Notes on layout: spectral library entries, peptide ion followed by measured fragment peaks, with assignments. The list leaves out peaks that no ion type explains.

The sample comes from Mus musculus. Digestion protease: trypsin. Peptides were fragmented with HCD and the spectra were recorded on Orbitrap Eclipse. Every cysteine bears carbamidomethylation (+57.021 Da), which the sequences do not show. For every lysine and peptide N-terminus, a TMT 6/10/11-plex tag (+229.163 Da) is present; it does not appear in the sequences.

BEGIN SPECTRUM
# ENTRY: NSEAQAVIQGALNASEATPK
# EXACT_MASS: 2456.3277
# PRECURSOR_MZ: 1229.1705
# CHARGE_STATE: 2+
# Mass height Ion
186.087 5 internal-QG
200.103 4 internal-AQ
217.082 3 internal-SE
228.134 4 internal-LN
230.170 100 whole tag
242.150 4 internal-IQ
257.124 4 internal-QGA
271.140 3 internal-AQA
299.171 6 internal-QAV
316.218 5 a1
344.213 19 b1
370.208 4 internal-AQAV
376.276 33 y1
403.250 9 a2
431.245 12 b2
473.328 68 y2
532.292 15 a3
556.365 9 y3-H2O
560.287 35 b3
574.376 7 y3
603.330 6 a4
631.325 25 b4
645.413 5 y4
731.388 14 a5
742.358 3 b5-NH3
759.383 50 b5
802.425 8 a6
813.394 4 b6-NH3
830.420 45 b6
861.487 3 y6
901.493 4 a7
912.465 4 b7-NH3
929.488 26 b7
1042.572 9 b8
1170.631 3 b9
END SPECTRUM
Estimated probability: 99%

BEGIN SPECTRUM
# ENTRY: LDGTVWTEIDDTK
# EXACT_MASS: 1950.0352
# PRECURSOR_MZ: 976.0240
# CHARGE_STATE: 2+
# Mass height Ion
230.170 100 whole tag
315.259 5 a1
343.254 6 b1
376.276 57 y1
458.281 11 b2
477.323 11 y2
515.302 4 b3
588.355 5 a4
592.350 4 y3
616.350 8 b4
687.423 2 a5
715.419 5 b5
820.458 2 y5
END SPECTRUM
Estimated probability: 99%

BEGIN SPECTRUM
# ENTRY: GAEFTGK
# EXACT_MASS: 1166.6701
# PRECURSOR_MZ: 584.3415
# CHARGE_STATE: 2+
# Mass height Ion
120.081 7 Imm-F
230.170 100 whole tag
287.191 11 b1
330.234 6 a2
358.229 8 b2
376.276 15 y1
433.297 11 y2
459.276 8 a3
487.271 17 b3
534.345 7 y3
606.344 4 a4
634.340 4 b4
681.412 3 y4
792.406 3 b6
END SPECTRUM
Estimated probability: 99%

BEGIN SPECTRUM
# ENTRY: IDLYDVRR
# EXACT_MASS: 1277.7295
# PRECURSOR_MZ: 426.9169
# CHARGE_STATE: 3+
# Mass height Ion
112.087 7 Imm-R-NH3
136.076 48 Imm-Y
157.108 4 y1-H2O
158.092 8 y1-NH3
166.114 4 y2++
175.119 62 y1
201.123 8 internal-DL-CO
207.134 9 y3-NH3++
215.648 82 y3++
229.118 4 internal-DL
230.170 47 whole tag
256.177 6 internal-VR
279.098 4 internal-YD
314.193 19 y2-NH3
315.259 15 a1
343.254 24 b1
354.693 3 y5++
411.235 9 y6++
413.262 17 y3-NH3
430.288 4 y3
458.281 100 b2
528.289 12 y4-NH3
543.370 6 a3
571.365 17 b3
691.352 8 y5-NH3
734.428 3 b4
849.455 11 b5
919.462 3 y7-NH3
END SPECTRUM
Estimated probability: 99%